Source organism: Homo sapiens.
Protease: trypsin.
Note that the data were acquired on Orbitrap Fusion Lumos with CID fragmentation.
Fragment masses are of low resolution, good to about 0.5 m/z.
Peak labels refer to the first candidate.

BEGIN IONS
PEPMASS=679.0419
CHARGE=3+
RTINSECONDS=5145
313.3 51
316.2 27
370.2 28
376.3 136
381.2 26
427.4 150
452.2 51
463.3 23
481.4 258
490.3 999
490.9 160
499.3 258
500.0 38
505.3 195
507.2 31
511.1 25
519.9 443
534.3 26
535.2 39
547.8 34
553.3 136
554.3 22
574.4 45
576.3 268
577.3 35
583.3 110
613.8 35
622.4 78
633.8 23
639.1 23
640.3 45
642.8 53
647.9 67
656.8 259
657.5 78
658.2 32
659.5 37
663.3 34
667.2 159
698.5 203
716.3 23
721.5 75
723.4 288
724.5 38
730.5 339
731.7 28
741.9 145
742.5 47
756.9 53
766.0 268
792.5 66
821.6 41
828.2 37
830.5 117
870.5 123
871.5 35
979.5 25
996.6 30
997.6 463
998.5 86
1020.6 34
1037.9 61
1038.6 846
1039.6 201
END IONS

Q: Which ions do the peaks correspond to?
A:
376.3 → y1
381.2 → b1
452.2 → b2
499.3 → b5^2+
505.3 → y2
519.9 → y7^2+
547.8 → b6^2+
553.3 → b3
554.3 → b3 13C
576.3 → y3
577.3 → y3 13C
583.3 → b7^2+
640.3 → b4
656.8 → b8^2+
698.5 → y8^2+
723.4 → y4
724.5 → y4 13C
730.5 → b9^2+
741.9 → y9^2+
766.0 → b10^2+
792.5 → y10^2+
830.5 → b11^2+
870.5 → y5
871.5 → y5 13C
979.5 → b5-H2O
997.6 → b5
998.5 → b5 13C
1020.6 → y7-H2O
1038.6 → y7
1039.6 → y7 13C

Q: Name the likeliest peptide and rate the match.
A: {"(tmt)-C(triox)ATSK(tmt)PAFFAEK(tmt)": "high"}

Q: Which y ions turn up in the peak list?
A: y1, y2, y3, y4, y5, y7, y8, y9 and y10.

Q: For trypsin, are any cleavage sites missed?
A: Missed cleavages: none.

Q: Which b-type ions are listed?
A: b1, b2, b3, b4, b5, b6, b7, b8, b9, b10 and b11.